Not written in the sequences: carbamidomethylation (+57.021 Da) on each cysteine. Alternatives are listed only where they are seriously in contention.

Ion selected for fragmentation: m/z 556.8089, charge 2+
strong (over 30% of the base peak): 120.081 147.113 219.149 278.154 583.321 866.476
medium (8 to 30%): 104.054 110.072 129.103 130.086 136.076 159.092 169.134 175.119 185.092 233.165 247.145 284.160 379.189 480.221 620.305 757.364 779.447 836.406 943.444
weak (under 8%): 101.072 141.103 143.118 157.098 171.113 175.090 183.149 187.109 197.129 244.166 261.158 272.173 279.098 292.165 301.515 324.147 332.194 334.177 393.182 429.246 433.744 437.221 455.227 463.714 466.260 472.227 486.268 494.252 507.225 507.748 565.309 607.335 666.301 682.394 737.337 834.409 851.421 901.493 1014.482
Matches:
* FVSPVPGPQGK 99%
Mods: none
Theoretical neutral mass: 1111.6026 Da
Explained intensity: 57%
Bond coverage: 8 of 10
Taxon: Gallus gallus
Ion assignments:
147.11,y1+
332.19,y3+
429.25,y4+
486.27,y5+
583.32,y6+
292.17,y6++
682.39,y7+
779.45,y8+
866.48,y9+
433.74,y9++
247.15,b2+
334.18,b3+
129.10,y1-H2O+
130.09,y1-NH3+
187.11,y2-NH3+
219.15,a2+
157.10,SP-CO internal
169.13,PV-CO internal
185.09,SP internal
197.13,PV internal
284.16,VSP internal
101.07,imm Q
120.08,imm F
Probably co-isolated: VAWHINDMK/2 at m/z 557.28, with b2+ 171.11, y2+ 278.15, y3+ 393.18, b4+ 494.25, y4+ 507.23, b5+ 607.34, y5+ 620.31, y6+ 757.36, b7+ 836.41, y7+ 943.44, y8+ 1014.48

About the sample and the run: Sample conditions: organism: Gallus gallus; fraction: high-pH fraction 7. Protease for the digest: trypsin. Fragmentation was carried out by HCD, with Q Exactive as the instrument.